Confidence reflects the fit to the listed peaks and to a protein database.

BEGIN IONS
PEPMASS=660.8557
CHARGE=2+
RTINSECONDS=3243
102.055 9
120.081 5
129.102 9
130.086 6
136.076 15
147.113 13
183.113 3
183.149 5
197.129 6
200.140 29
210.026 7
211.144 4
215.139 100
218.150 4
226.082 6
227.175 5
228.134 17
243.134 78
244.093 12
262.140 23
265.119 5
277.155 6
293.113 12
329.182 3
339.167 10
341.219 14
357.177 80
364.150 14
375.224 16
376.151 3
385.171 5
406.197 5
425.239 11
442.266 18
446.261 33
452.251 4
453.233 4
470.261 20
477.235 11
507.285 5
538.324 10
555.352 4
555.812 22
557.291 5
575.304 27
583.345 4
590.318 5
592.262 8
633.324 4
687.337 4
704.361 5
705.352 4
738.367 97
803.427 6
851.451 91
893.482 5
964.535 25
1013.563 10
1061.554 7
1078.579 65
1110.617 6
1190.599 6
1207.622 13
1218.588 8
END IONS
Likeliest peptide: LENLLYEALDK (99%)
Modifications: none; Chemical formula: C60H97N13O20; Error: -0.3 ppm; Intensity explained: 86%; Bond coverage: 10 of 10; Species: Synechocystis sp.; Residues whose order the peaks leave open: none
Fragment annotation:
102.055,immonium E
129.102,y1-H2O
130.086,y1-NH3
136.076,immonium Y
147.113,y1
200.140,internal NL-CO
215.139,a2
226.082,internal EN-H2O
227.175,internal LL
228.134,internal NL
243.134,b2
244.093,internal EN
262.140,y2
265.119,internal YE-CO
277.155,internal LY
293.113,internal YE
329.182,a3
339.167,b3-H2O
341.219,internal NLL
357.177,b3
364.150,internal YEA
375.224,y3
406.197,internal LYE
442.266,a4
446.261,y4
452.251,b4-H2O
453.233,b4-NH3
470.261,b4
477.235,internal LYEA
555.352,a5
557.291,y5-H2O
575.304,y5
583.345,b5
738.367,y6
851.451,y7
964.535,y8
1061.554,y9-NH3
1078.579,y9
1190.599,y10-NH3
1207.622,y10

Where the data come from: Species: Synechocystis sp. PCC 6803 substr. GT-I. Sample conditions: strain: PCC 6803 substrain GT-I; material: cells; medium: BG-11; setting: turbidostat photobioreactor, artificial day-night light regime, 7% CO2. Protease used: trypsin. The instrument was Q Exactive HF, and the fragmentation method was HCD.